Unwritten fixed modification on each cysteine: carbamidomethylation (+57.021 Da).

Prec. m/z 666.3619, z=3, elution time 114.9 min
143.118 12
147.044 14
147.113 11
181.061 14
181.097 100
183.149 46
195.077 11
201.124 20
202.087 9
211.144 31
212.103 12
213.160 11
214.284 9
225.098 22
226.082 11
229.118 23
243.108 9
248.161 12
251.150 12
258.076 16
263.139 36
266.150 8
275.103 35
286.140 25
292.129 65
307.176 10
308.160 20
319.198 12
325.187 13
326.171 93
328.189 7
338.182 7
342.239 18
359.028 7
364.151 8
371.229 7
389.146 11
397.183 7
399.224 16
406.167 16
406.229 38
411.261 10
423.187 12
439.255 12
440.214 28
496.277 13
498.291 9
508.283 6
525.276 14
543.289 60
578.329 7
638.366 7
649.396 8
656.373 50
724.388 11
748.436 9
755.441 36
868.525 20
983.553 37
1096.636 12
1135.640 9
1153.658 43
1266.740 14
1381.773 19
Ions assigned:
147.113,y1 +K
248.161,y2 +T
319.198,y3 +A
406.229,y4 +S
543.289,y5 +H
656.373,y6 +L
755.441,y7 +V
868.525,y8 +I
983.553,y9 +D
1096.636,y10 +I
1153.658,y11 +G
1266.740,y12 +L
1381.773,y13 +D
292.129,b2 +YQ
525.276,y5-H2O
263.139,y5-H2O++
638.366,y6-H2O
1135.640,y11-H2O
275.103,b2-NH3
389.146,b3-NH3
183.149,internal-PL-CO
201.124,internal-LD-CO
211.144,internal-PL
212.103,internal-NP
213.160,internal-IV
225.098,internal-HS
229.118,internal-LD
243.108,internal-QN
251.150,internal-LH
286.140,internal-DLG
325.187,internal-NPL
326.171,internal-PLD
328.189,internal-DIV
338.182,internal-LHS
397.183,internal-HSAT
399.224,internal-LDLG
439.255,internal-PLDL
440.214,internal-NPLD
496.277,internal-PLDLG
Match: YQNPLDLGIDIVLHSATK
Probability correct: 99%
PTMs: none; Formula: C90H145N23O28; Calculated monoisotopic mass: 1996.0629 Da; Precursor mass error: +0.5 ppm; Cleavages seen: 14 of 17; Observed mass: 1996.064 Da; Stretches of unproven order: Y1-Q2, N3-L5

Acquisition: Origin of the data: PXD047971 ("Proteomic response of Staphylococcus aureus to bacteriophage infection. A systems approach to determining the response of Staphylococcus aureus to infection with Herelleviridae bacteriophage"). The analysed material came from Staphylococcus aureus. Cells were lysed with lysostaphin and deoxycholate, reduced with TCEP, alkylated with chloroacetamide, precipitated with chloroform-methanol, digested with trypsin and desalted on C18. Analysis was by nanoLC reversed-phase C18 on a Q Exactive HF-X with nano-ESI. Recorded for this sample: strain: SA191REV (sequence type 239); material: cells; medium: LB. Enzymatic digestion was performed using trypsin.